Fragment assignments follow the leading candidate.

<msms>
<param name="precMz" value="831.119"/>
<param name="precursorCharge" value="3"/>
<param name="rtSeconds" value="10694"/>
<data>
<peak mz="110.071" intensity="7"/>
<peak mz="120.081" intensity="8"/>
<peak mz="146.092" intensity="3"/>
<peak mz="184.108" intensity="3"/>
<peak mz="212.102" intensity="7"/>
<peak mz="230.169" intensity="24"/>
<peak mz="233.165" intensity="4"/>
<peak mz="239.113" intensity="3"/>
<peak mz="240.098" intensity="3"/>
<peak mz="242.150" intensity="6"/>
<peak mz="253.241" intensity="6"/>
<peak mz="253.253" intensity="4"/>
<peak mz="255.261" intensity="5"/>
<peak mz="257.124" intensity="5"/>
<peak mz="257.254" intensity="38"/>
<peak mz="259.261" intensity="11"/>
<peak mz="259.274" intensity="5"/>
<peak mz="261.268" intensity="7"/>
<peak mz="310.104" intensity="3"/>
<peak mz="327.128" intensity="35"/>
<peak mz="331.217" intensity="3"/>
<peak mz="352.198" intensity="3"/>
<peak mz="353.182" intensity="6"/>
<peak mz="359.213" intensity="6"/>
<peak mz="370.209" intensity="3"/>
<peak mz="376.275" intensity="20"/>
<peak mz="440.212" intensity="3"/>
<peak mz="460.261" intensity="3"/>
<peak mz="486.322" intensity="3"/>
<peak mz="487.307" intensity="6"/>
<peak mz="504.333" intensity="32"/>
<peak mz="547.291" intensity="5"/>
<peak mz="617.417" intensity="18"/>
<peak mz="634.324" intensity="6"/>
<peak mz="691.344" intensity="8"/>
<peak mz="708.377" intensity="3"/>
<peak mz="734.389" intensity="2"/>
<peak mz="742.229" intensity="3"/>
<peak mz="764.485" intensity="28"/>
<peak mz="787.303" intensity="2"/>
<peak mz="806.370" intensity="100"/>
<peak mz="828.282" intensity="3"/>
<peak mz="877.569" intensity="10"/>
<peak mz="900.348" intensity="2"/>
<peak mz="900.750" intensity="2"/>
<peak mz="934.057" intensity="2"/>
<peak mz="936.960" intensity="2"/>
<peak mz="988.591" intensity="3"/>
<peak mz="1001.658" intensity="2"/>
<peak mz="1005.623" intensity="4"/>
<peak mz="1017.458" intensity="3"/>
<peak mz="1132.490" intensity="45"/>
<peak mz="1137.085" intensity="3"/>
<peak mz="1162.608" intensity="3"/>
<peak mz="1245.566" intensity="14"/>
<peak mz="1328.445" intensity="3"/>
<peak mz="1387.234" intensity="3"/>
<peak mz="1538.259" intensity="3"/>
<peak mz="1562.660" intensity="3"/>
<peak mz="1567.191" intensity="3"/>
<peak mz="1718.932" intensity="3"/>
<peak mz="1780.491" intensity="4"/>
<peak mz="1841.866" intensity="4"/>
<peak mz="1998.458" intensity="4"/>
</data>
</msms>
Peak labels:
ion	m/z
y1	376.275
y2	504.333
y3	617.417
y4	764.485
y5	877.569
y6	1005.623
b1	359.213
b2	460.261
b3	547.291
b4	634.324
b5	691.344
b6	806.370
b8	1017.458
b9	1132.490
b10	1245.566
y2-H2O	486.322
y2-NH3	487.307
y6-NH3	988.591
a1	331.217
int(PN-CO)	184.108
int(PN)	212.102
int(IQ)	242.150
int(QQ)	257.124
int(DPN)	327.128
int(IQQ)	370.209
int(PNDL)	440.212
imm F	120.081
tag ion	230.169
Ranking:
* [TMT6plex]-Q[Deamidated]TSSGDPNDLIQQLFIQK[TMT6plex] (confidence 99%)
Elemental formula: C104[13C]8H181N25[15N]2O36
Bond coverage: 15 of 17
Residues the ladder does not order: P7-N8, I11-Q12

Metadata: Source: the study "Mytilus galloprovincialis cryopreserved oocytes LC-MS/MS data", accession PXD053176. The biological material was derived from Mytilus galloprovincialis. Recorded for this sample: material: oocytes; multiplexed conditions: seawater control, DMSO 1.5 M, ethylene glycol 1.5 M, each cryoprotectant with flash freezing or monitored slow freezing; fraction: 5. The sample was digested using trypsin. Acquired on LTQ Orbitrap Elite.